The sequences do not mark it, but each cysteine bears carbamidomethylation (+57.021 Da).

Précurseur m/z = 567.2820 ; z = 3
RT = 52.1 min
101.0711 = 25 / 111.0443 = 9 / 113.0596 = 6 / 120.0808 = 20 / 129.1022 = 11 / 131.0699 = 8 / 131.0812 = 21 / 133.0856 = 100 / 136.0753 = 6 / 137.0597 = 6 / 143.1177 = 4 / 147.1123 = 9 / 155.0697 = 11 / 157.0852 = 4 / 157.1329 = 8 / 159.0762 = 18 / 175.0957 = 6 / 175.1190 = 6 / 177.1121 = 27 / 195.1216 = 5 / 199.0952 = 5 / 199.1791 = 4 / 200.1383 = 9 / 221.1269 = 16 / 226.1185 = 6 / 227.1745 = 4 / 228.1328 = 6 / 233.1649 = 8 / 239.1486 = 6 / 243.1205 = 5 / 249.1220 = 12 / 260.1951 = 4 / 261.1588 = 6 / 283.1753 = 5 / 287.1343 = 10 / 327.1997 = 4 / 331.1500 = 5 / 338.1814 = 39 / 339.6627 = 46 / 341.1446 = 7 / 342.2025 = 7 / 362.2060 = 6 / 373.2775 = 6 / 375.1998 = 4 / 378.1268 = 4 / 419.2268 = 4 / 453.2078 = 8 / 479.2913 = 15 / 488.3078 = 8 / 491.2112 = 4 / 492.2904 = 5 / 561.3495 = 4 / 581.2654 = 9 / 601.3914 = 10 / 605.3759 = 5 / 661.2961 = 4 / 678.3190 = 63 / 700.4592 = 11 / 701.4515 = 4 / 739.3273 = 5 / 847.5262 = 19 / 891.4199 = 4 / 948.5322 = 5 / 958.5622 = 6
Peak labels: 175.1190 is y1 +R, 338.1814 is y2 +Y, 453.2078 is y3 +D, 581.2654 is y4 +Q, 678.3190 is y5 +P, 339.6627 is y5++, 249.1220 is b2 +TF, 362.2060 is b3 +L, 739.3273 is b6 +FDD, 661.2961 is y5-NH3, 331.1500 is y5-NH3++, 891.4199 is b8-H2O, 221.1269 is a2, 341.1446 is internal PQD, 378.1268 is internal FDD, 491.2112 is internal LFDD, 101.0711 is imm Q, 120.0808 is imm F, 136.0753 is imm Y
Candidates, best first:
  TFLFDDIGIPQDYR (prob. 99%)
PTMs: none; Elemental formula: C79H114N18O24; Mass error: -0.7 ppm; Intensity explained: 39%; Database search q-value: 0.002; Observed mass: 1698.824 Da; Termini: one end was not made by the enzyme

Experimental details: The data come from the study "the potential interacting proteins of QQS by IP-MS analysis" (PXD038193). Sample organism: Arabidopsis thaliana. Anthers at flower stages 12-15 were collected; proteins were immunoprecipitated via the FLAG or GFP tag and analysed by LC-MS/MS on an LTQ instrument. For digestion, trypsin was used. Peptides were fragmented with HCD and the spectra were recorded on LTQ.